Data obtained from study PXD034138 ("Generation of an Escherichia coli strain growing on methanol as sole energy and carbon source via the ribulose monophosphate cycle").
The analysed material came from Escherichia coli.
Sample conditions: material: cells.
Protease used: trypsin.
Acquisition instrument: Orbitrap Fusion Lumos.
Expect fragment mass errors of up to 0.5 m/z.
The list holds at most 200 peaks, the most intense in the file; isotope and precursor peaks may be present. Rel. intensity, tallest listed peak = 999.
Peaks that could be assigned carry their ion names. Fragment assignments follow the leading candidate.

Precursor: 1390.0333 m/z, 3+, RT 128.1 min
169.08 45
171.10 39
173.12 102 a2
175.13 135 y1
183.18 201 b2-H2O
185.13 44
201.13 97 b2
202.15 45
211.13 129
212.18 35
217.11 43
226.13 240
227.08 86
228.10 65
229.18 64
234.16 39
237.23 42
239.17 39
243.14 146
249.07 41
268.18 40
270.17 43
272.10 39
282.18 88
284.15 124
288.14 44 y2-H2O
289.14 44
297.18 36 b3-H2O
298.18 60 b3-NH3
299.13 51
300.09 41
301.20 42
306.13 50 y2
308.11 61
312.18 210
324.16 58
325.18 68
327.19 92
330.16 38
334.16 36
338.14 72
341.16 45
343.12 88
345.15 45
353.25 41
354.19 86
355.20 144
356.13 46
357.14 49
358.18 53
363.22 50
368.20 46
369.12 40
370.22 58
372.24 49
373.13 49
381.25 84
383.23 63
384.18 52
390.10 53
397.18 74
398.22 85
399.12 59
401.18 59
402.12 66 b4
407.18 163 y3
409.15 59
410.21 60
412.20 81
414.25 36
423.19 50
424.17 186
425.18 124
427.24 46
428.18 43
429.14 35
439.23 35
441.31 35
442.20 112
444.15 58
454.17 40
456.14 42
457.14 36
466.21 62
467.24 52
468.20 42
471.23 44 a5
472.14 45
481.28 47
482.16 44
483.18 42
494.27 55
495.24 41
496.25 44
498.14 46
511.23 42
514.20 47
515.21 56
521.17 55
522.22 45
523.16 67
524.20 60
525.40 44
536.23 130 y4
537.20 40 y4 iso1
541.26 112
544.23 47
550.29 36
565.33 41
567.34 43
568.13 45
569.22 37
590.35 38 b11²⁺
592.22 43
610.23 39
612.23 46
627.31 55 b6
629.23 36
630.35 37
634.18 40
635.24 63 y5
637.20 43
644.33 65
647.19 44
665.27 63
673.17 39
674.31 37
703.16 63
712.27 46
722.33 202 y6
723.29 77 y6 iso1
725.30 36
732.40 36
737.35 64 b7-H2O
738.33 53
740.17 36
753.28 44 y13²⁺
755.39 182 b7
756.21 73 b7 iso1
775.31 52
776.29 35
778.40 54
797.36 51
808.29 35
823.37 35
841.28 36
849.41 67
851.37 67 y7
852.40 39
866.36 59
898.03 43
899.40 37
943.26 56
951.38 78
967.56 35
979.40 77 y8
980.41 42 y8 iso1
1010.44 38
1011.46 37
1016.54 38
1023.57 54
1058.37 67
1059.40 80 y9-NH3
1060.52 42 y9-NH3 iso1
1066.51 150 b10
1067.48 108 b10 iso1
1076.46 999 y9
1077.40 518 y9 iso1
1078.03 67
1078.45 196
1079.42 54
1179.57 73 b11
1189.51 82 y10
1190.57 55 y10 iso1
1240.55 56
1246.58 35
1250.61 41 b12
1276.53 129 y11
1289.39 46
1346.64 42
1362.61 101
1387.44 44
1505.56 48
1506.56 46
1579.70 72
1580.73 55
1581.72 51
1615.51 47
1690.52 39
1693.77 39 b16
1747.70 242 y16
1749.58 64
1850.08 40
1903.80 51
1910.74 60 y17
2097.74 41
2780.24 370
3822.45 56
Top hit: SLNSPKQPVDIATDLNAPILGLYGGQDNSIPQESVETMR 99%
Mods: none
Chemical formula: C179H291N49O63S
Bond coverage: 22 of 38
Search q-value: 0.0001
Source protein: Putative carboxymethylenebutenolidase (ysgA, P56262)
Protein positions: 178-216
Measured neutral mass: 4167.078 Da